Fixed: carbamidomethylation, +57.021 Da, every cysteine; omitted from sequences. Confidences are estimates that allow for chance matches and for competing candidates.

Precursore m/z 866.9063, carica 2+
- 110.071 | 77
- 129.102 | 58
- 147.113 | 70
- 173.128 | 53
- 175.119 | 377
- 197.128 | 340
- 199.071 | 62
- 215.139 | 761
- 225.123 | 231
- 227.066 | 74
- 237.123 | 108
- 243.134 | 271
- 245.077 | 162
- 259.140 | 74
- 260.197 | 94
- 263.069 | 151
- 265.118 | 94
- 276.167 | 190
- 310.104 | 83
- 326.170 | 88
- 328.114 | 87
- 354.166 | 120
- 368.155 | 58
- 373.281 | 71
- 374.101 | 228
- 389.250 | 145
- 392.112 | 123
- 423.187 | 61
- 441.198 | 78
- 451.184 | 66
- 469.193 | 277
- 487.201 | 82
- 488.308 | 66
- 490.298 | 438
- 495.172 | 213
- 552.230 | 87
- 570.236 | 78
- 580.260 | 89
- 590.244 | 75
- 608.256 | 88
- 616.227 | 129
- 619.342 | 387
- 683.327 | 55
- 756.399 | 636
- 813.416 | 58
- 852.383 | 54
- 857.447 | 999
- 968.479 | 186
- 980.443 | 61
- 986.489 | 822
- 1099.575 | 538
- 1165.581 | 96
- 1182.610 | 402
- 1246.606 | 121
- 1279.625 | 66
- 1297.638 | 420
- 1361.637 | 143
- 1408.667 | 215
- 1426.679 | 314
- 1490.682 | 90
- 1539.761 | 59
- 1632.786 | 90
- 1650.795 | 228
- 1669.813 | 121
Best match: ELEDM(+15.99)LETHETLTR
Confidence in the match: 99%
Modifications: oxidation on M5; Matched intensity: 75%; Cleavages seen: 12 of 13; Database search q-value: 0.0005; Precursor neutral mass: 1731.798 Da
Explained peaks: 110.071 imm H; 175.119 y1; 215.139 a2; 225.123 b2-H2O; 227.066 internal-ED-H2O; 243.134 b2; 245.077 internal-ED; 259.140 y2-NH3; 263.069 internal-DM(+15.99); 276.167 y2; 354.166 b3-H2O; 368.155 internal-ETH; 374.101 internal-EDM(+15.99)-H2O; 389.250 y3; 392.112 internal-EDM(+15.99); 469.193 b4-H2O; 487.201 b4; 490.298 y4; 570.236 b5-CH4SO; 616.227 b5-H2O; 619.342 y5; 683.327 b6-CH4SO; 756.399 y6; 857.447 y7; 968.479 y8-H2O; 986.489 y8; 1099.575 y9; 1182.610 y10-CH4SO; 1246.606 y10; 1297.638 y11-CH4SO; 1361.637 y11; 1426.679 y12-CH4SO; 1490.682 y12; 1539.761 y13-CH4SO

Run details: Species listed for the study: Spodoptera frugiperda and Trichoplusia ni. Experimental condition: strain: Sf21; material: cells; extract: tryptic peptides, high pH reversed-phase prefractionated; method: MaxQuant Andromeda peak list, HCD FTMS. Proteins were subjected to digestion with trypsin. Charge deconvolution was applied to those fragments whose charge was readable.